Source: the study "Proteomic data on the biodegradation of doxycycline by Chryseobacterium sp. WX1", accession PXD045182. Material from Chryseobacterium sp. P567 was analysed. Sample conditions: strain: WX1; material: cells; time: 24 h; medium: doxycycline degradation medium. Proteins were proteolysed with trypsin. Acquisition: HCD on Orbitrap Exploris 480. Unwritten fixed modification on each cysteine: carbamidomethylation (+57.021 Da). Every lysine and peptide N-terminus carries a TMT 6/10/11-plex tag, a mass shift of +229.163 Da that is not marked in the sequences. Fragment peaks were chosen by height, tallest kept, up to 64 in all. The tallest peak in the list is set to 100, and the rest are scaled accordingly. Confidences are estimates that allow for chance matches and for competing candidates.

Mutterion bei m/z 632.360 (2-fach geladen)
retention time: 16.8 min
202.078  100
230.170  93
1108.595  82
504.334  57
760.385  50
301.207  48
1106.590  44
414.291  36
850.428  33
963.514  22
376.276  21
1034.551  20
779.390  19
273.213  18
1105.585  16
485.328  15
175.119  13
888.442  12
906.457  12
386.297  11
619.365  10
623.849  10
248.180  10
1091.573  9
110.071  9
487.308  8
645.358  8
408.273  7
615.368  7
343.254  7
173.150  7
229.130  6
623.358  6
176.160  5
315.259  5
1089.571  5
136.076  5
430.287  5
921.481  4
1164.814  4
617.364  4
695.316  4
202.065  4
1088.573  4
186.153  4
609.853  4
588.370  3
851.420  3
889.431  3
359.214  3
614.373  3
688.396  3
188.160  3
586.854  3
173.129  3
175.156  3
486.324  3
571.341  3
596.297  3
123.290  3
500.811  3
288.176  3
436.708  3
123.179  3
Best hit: AIACDQK
Est. probability: 0.99
PTMs: only the fixed ones
Molecular formula: C48[13C]8H96N12[15N]2O16S
Calculated monoisotopic mass: 1262.7059 Da
Bond coverage: 6 of 6
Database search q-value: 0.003
Stretches of unproven order: none
Interpreted peaks:
376.276  y1 +K
504.334  y2 +Q
619.365  y3 +D
779.390  y4 +C
850.428  y5 +A
963.514  y6 +I
301.207  b1 +A
414.291  b2 +I
485.328  b3 +A
645.358  b4 +C
760.385  b5 +D
888.442  b6 +Q
486.324  y2-H2O
487.308  y2-NH3
273.213  a1
386.297  a2
617.364  a4
623.358  prec-H2O++
623.849  prec-NH3++
230.170  intact tag